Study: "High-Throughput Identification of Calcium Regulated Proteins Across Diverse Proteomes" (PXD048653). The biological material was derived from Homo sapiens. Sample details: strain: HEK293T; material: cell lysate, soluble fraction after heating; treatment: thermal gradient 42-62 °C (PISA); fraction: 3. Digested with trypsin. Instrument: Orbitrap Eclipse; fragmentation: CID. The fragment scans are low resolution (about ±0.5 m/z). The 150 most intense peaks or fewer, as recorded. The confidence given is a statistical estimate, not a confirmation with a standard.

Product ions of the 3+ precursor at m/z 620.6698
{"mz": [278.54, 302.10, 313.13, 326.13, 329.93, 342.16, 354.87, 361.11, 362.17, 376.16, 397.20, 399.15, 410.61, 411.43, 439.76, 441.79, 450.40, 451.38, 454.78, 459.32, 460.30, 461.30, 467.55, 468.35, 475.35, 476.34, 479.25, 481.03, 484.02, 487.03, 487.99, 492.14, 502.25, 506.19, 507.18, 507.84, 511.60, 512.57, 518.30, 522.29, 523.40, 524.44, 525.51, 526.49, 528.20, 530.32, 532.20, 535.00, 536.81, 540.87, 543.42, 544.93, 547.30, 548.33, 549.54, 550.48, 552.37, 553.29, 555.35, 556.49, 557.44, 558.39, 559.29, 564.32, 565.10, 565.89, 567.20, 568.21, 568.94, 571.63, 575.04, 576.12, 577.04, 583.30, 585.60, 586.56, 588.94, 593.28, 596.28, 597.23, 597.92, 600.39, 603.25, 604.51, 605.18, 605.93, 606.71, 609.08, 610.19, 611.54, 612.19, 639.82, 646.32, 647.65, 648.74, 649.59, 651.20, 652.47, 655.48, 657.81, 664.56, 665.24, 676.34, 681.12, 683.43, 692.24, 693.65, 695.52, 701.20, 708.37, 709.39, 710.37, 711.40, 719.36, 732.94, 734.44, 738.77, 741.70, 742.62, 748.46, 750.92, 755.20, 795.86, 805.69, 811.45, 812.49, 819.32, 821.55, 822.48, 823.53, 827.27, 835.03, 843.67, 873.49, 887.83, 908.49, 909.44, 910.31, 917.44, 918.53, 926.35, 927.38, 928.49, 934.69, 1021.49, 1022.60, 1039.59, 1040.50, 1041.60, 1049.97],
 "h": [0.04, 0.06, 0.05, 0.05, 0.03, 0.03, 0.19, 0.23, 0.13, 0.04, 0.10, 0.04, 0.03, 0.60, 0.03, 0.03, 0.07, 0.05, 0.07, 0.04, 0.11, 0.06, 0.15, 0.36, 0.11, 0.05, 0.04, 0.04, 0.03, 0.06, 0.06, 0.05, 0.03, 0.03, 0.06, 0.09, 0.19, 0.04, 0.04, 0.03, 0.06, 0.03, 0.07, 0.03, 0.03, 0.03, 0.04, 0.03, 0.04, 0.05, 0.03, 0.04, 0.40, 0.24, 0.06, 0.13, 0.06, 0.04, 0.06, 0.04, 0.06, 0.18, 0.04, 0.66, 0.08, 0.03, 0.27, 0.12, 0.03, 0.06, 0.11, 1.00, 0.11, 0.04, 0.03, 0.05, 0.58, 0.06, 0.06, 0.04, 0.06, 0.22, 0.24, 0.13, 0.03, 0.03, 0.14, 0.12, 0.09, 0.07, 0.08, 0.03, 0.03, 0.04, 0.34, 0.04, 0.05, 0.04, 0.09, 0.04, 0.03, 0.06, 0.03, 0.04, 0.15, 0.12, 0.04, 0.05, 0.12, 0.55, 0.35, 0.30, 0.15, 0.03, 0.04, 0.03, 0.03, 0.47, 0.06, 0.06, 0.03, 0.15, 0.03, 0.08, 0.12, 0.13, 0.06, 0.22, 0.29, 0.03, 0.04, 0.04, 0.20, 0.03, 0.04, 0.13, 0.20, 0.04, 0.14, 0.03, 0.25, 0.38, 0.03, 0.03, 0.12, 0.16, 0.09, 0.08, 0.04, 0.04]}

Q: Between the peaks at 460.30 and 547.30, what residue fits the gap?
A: The interval measures 87.00 and matches serine (S), residue mass 87.03.

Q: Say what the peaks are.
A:
y2 +WR: 361.11
y3 +V: 460.30
y4 +S: 547.30
y5 +Y: 710.37
y6 +T: 811.45
y7 +D: 926.35
y8 +L: 1039.59
b1 +[TMTpro]-A: 376.16
b2 +F: 523.40
b4 +QG: 708.37
b5 +L: 821.55
b5(2+): 411.43
b8(2+) +LDT: 576.12
b10(2+) +YS: 701.20
b12(2+) +VW: 843.67
y7-NH3: 909.44
b2 13C: 524.44
y5 13C: 711.40
y7-NH3 13C: 910.31

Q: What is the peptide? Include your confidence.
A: [TMTpro]-AFQGLLDTYSVWR - 0.99

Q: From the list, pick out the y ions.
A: y2, y3, y4, y5, y6, y7 and y8.